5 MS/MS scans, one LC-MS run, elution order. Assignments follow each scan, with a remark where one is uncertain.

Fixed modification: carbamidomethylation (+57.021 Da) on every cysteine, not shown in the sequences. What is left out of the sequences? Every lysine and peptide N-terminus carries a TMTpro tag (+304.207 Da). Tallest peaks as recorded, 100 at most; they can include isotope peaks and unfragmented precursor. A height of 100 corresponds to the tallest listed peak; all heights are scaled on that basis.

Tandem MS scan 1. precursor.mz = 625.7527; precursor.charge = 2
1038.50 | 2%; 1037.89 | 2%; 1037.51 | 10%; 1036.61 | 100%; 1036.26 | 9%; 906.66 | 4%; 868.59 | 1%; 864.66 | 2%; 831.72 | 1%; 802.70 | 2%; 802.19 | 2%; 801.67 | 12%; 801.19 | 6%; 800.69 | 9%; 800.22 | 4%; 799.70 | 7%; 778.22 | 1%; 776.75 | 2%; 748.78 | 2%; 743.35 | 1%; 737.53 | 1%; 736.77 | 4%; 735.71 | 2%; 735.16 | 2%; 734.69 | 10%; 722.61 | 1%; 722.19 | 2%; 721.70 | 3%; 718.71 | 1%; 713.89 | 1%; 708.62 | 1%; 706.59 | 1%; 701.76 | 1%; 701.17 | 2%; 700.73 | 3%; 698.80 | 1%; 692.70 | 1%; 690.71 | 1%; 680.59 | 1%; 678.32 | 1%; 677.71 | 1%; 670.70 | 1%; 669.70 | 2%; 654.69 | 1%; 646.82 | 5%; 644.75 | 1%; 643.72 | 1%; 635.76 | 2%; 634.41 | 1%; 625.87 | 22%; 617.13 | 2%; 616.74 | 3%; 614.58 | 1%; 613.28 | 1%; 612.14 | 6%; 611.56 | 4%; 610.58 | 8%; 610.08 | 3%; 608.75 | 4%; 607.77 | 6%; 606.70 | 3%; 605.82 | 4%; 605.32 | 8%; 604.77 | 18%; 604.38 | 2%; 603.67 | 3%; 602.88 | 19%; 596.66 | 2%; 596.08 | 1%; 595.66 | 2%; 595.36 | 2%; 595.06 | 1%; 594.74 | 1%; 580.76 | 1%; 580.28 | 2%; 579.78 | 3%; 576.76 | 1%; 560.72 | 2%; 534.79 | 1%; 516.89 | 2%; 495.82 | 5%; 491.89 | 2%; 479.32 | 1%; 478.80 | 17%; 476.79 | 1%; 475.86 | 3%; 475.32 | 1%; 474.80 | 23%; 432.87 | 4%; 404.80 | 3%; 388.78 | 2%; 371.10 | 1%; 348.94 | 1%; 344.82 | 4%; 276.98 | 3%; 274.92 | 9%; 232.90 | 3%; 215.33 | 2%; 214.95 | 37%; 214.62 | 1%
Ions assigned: no ion series assigned
Candidate peptides: not identified

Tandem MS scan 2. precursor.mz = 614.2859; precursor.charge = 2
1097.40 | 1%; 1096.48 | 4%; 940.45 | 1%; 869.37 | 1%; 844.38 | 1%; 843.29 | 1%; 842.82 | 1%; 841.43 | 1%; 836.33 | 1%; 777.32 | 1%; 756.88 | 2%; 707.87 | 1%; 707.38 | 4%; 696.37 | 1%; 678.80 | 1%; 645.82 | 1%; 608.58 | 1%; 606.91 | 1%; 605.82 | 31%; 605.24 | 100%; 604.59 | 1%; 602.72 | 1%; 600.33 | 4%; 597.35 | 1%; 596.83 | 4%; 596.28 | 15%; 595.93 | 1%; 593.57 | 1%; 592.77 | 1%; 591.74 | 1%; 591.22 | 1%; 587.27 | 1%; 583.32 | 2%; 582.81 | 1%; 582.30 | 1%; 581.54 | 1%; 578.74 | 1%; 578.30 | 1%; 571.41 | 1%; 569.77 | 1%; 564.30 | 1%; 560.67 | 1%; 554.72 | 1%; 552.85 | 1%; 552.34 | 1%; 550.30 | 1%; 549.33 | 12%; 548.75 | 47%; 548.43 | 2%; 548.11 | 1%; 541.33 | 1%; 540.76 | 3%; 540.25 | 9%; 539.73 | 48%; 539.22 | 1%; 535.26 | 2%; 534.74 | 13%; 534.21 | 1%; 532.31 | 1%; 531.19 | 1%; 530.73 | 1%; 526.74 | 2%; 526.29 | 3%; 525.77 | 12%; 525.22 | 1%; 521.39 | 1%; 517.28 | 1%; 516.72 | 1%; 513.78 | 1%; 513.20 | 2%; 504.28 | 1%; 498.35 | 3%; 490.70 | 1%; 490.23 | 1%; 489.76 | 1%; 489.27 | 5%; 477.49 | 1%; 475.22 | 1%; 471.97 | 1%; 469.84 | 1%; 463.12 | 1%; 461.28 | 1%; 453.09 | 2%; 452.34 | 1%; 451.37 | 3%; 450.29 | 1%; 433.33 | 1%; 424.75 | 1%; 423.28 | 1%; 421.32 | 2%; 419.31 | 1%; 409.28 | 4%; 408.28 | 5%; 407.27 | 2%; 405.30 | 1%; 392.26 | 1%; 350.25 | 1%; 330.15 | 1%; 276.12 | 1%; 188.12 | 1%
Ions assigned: no ion series assigned
Candidate peptides: unassigned

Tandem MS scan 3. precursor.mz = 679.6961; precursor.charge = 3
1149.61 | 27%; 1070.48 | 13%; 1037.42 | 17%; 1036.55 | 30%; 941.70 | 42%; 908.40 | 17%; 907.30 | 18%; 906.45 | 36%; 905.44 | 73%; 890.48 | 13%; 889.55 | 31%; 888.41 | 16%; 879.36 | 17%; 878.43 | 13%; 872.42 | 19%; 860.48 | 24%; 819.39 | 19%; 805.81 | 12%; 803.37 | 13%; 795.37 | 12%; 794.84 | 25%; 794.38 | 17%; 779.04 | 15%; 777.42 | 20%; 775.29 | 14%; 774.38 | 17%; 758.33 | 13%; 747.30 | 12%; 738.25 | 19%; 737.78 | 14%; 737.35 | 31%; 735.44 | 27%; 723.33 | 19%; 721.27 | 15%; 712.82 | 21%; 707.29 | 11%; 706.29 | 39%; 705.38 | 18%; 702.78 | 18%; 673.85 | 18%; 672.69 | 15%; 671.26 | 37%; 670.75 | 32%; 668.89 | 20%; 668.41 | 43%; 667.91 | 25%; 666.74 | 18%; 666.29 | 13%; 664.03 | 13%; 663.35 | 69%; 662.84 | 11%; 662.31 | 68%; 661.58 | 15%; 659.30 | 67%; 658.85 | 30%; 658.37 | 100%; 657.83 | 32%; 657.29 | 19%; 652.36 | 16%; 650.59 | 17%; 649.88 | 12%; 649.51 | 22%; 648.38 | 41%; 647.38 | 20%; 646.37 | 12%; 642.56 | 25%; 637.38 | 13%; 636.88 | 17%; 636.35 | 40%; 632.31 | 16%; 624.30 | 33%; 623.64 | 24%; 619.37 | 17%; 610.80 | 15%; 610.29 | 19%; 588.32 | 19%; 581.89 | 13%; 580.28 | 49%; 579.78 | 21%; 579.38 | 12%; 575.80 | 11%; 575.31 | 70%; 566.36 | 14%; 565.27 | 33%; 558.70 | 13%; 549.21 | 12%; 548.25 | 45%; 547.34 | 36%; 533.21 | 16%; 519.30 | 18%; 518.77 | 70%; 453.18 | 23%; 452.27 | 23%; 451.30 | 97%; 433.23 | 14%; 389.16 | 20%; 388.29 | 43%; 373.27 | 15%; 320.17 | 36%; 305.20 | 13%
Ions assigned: no ion series assigned
Candidate peptides: unidentified

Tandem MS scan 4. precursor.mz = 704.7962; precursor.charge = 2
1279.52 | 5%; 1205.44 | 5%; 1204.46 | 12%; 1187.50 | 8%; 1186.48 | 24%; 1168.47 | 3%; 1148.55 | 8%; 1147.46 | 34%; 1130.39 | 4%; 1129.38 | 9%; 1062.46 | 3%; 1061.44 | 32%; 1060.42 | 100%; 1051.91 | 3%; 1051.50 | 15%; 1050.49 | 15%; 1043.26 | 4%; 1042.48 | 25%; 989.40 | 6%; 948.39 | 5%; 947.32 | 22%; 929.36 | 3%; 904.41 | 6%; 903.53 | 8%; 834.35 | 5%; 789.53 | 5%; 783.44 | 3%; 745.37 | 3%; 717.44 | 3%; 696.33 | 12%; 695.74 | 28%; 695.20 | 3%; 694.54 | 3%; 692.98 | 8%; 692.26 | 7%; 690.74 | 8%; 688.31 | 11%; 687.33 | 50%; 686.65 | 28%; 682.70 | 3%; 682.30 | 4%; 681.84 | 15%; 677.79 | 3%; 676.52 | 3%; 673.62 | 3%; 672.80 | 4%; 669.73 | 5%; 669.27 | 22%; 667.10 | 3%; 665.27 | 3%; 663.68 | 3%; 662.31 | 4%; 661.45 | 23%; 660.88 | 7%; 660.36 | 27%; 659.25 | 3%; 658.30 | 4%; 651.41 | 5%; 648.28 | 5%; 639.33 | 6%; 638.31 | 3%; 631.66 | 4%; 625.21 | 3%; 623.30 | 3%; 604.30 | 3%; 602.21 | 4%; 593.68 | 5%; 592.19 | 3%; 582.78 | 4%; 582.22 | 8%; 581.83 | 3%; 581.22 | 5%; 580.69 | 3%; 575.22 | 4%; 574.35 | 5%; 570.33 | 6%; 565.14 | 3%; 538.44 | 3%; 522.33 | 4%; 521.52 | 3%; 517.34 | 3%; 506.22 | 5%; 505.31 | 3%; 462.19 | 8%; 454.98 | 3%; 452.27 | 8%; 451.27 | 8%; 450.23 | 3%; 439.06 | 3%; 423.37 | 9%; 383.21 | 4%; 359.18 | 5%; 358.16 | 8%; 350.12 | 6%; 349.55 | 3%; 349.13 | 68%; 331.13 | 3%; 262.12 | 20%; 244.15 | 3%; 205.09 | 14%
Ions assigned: no ion series assigned
Candidate peptides: unidentified

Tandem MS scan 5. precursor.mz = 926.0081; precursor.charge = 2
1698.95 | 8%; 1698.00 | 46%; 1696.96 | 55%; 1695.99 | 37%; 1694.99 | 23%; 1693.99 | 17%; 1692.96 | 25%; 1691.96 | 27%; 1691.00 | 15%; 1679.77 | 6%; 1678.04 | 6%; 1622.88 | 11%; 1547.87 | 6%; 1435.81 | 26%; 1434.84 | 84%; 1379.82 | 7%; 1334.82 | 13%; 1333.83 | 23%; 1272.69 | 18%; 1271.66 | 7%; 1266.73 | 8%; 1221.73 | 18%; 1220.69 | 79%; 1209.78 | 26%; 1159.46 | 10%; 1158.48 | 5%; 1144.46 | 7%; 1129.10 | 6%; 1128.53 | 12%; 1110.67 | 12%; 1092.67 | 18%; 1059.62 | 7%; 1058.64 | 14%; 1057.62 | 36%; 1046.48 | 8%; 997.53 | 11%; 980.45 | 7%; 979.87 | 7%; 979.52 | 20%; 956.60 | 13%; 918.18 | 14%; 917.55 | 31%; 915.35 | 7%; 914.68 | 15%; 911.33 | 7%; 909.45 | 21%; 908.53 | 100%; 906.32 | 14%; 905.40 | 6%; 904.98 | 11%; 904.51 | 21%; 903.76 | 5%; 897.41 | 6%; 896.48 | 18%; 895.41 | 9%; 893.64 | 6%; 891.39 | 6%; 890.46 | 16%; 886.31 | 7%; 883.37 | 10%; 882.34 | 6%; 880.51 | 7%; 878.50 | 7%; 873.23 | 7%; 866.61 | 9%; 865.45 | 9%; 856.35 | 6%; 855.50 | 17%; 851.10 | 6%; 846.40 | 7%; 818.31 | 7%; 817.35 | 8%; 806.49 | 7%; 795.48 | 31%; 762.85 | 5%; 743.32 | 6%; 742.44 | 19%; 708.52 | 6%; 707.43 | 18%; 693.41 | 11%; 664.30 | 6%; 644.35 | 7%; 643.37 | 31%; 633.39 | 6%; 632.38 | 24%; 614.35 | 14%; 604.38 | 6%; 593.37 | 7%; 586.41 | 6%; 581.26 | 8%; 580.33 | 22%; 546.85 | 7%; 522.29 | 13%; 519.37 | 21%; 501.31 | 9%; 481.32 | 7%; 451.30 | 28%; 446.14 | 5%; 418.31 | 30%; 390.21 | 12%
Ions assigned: no ion series assigned
Candidate peptides: unknown

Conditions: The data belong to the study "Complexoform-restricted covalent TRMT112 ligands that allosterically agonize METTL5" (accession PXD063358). Origin (species): Homo sapiens. Sample details: strain: Ramos; material: cells; extract: streptavidin enrichment of probe-labelled proteins (protein-directed ABPP); method: TMT multiplex, MS3, Orbitrap; multiplexed conditions: DMSO or competitors FWG-1A, FWG-1B, FWG-2A, FWG-2B (50 µM, 3 h) followed by alkyne probes FWG-3A, FWG-3B, FWG-4A, FWG-4B (10 µM, 1 h); fraction: 05. The enzyme used for digestion was trypsin. Peptides were fragmented with CID. Low-resolution MS/MS; allow 0.5 m/z on fragment masses.